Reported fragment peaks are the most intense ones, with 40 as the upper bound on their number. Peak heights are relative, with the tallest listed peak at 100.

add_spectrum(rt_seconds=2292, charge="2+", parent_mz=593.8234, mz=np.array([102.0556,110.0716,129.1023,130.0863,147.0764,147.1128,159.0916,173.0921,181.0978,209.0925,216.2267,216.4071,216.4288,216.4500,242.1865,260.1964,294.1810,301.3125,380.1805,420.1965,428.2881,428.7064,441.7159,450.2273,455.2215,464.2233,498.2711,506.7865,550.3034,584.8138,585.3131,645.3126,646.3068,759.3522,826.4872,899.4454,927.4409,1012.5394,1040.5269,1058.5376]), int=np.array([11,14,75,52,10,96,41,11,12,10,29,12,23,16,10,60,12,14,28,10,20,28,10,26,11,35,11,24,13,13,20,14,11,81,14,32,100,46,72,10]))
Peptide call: SSWQRNPALK
Certainty: 90%
Modifications: none
Molecular formula: C52H83N17O15
Calculated monoisotopic mass: 1185.6255 Da
Mass error: +5.7 ppm
Backbone bonds with an ion: 8 of 9
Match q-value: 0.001
Protein match: Neurochondrin (Ncdn, Q9Z0E0)
Residues: 274-283
Precursor neutral mass: 1185.632 Da
Peptide ends: one end was not made by the enzyme
Stretches of unproven order: Q4-R5
Assignments:
147.1128,y1
260.1964,y2
428.2881,y4
826.4872,y7
506.7865,y8 2+
550.3034,y9 2+
645.3126,b5
759.3522,b6
380.1805,b6 2+
428.7064,b7 2+
927.4409,b8
464.2233,b8 2+
1040.5269,b9
129.1023,y1-H2O
130.0863,y1-NH3
242.1865,y2-H2O
498.2711,y8-NH3 2+
420.1965,b7-NH3 2+
455.2215,b8-H2O 2+
147.0764,a2
899.4454,a8
584.8138,p-H2O 2+
159.0916,imm. W

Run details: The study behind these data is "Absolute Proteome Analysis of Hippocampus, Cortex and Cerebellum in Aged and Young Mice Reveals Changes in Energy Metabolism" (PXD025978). The sample was prepared from Mus musculus. Digest: trypsin. MS/MS on Q Exactive HF, fragmentation by HCD.